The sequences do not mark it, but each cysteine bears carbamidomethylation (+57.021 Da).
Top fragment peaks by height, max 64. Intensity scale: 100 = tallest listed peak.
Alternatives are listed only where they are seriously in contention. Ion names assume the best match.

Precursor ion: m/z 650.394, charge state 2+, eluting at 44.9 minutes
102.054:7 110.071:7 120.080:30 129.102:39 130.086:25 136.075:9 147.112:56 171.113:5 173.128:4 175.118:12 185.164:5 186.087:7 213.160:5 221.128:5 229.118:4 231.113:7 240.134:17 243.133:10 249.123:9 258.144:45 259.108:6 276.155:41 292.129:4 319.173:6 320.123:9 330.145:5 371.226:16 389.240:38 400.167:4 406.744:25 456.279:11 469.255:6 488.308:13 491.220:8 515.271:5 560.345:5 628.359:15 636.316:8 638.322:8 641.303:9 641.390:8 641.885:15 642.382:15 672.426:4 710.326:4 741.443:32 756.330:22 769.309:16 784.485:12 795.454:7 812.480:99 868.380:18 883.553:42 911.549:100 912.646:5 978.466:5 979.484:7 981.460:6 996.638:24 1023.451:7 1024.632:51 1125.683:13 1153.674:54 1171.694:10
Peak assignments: 102.054 = immonium E; 129.102 = y1-18; 130.086 = y1-17; 147.112 = y1; 171.113 = internal AV; 185.164 = internal VL-28; 213.160 = internal VL; 243.133 = internal LE; 258.144 = y2-18; 276.155 = y2; 371.226 = b6^2; 389.240 = y3; 406.744 = b7^2; 456.279 = b8^2; 488.308 = y4; 515.271 = b4; 628.359 = b5; 641.390 = precursor-18^2; 641.885 = precursor-17^2; 642.382 = precursor-17^2+i; 672.426 = y6; 741.443 = b6; 784.485 = a7; 795.454 = b7-17; 812.480 = b7; 883.553 = a8; 911.549 = b8; 996.638 = a9; 1024.632 = b9; 1125.683 = a10; 1153.674 = b10
Top hit: RLNMLLAVLEK
Probability correct: 99%
Alternatives: nothing close
Elemental formula: C58H106N16O15S
Theoretical neutral mass: 1298.7744 Da
Explained intensity: 74%
Bond coverage: 7 of 10
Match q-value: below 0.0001
From protein: DNA repair protein RadA (radA, A0A2M8TKR9)

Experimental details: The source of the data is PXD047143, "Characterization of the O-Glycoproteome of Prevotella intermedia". organism=Prevotella intermedia ATCC 25611 = DSM 20706. Cleavage enzyme: trypsin. Data were collected on Orbitrap Fusion Lumos.